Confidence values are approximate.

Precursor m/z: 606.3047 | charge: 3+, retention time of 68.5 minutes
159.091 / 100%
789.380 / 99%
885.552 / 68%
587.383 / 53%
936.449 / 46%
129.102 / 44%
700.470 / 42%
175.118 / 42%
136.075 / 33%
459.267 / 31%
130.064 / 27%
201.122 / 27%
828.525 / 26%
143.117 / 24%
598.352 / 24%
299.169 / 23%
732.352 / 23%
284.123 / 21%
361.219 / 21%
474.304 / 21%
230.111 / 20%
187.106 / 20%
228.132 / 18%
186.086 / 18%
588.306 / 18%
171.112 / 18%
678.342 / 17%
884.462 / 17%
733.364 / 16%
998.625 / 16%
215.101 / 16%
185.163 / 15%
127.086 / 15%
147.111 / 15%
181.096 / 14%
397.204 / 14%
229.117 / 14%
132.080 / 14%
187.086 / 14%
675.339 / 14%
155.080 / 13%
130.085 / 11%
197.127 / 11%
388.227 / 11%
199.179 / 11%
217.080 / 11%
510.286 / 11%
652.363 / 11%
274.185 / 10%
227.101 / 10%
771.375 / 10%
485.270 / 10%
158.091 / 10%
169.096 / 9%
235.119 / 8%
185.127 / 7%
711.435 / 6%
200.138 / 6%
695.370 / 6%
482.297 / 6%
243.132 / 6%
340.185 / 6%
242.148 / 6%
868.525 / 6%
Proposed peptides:
#1 GPELLNAWFGGSEANVR (firm)
Mods: none
Chemical formula: C81H121N23O25
Monoisotopic mass: 1815.8904 Da
Precursor mass error: +1.0 ppm
Matched intensity: 41%
Bonds covered: 14 of 16
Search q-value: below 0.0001
Taxon: Phaeodactylum tricornutum
Neutral mass: 1815.892 Da
Stretches of unproven order: G1-P2, N6-A7
Peak assignments: [(159.091, "Imm-W"), (789.380, "y8"), (936.449, "y9"), (175.118, "y1"), (459.267, "y4"), (299.169, "LNA internal"), (732.352, "y7"), (284.123, "b3"), (588.306, "y5"), (678.342, "b7-NH3"), (127.086, "a2"), (397.204, "b4"), (675.339, "y6"), (155.080, "b2"), (388.227, "y3"), (510.286, "b5"), (274.185, "y2"), (771.375, "y8-H2O"), (158.091, "y1-NH3"), (695.370, "b7"), (482.297, "a5"), (340.185, "PEL internal")]
Looks chimeric with: VDIGQILISVR/2 at m/z 606.87, with b2 215.101, y3 361.219, y4 474.304, y5 587.383, y6 700.470, y7 828.525, y8 885.552, y9 998.625

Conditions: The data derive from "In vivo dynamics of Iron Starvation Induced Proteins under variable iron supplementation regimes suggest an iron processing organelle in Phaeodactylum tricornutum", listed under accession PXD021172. Taxon: Phaeodactylum tricornutum. Sample conditions: material: cells. Protein digestion was performed with trypsin. Note that the instrument was Q Exactive Plus.